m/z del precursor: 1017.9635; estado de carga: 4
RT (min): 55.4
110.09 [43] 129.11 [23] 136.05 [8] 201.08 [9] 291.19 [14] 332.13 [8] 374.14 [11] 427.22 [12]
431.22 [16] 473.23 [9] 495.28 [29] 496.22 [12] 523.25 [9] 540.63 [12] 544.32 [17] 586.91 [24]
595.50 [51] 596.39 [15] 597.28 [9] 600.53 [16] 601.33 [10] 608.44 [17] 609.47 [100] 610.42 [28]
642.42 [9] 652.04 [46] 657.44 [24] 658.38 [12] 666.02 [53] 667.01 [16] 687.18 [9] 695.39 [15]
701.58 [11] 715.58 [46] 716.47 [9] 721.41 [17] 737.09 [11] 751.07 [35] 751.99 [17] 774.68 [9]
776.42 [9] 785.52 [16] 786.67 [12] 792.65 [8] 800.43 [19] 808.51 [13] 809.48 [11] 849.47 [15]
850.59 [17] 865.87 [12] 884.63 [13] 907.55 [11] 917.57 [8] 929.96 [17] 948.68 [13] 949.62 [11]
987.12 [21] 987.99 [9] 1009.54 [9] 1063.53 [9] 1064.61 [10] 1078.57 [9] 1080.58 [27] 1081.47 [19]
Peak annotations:
- y3+ +SGK, 291.19
- y5+ +GM[Oxidation], 495.28
- y6+ +L, 608.44
- y7+ +L, 721.41
- y8+ +K, 849.47
- y9+ +V, 948.68
- b7+, 695.39
- b8+ +I, 808.51
- b11+ +SGQ, 1080.58
- b12++ +H, 609.47
- b13++ +L, 666.02
- b14++ +V, 715.58
- b15++ +A, 751.07
- b16++ +V, 800.43
- b19++ +EED, 987.12
- y1-H2O+, 129.11
- y10+ or b11-NH3+, 1063.53
- H immonium, 110.09
- y5+ M+1, 496.22
- b11+ M+1, 1081.47
Best candidate: C[Carbamidomethyl]GSGPVHISGQHLVAVEEDAESEDEDEEDVKLLGM[Oxidation]SGK (0.90)
Modifications: carbamidomethylation on C1 and oxidation on M35 | Formula: C167H266N46O68S2 | Calculated mass: 4067.8212 Da | Precursor error: +0.9 ppm | Share of listed intensity explained: 47% | Source protein: Nucleophosmin (Npm1, Q61937) | Protein positions: 104-141 | Species: Mus musculus | Neutral mass: 4067.825 Da

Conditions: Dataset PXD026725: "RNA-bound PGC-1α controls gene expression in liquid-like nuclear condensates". The material is from Mus musculus. The peptides come from proteins digested with trypsin. Fragment masses are of low resolution, good to about 0.5 m/z.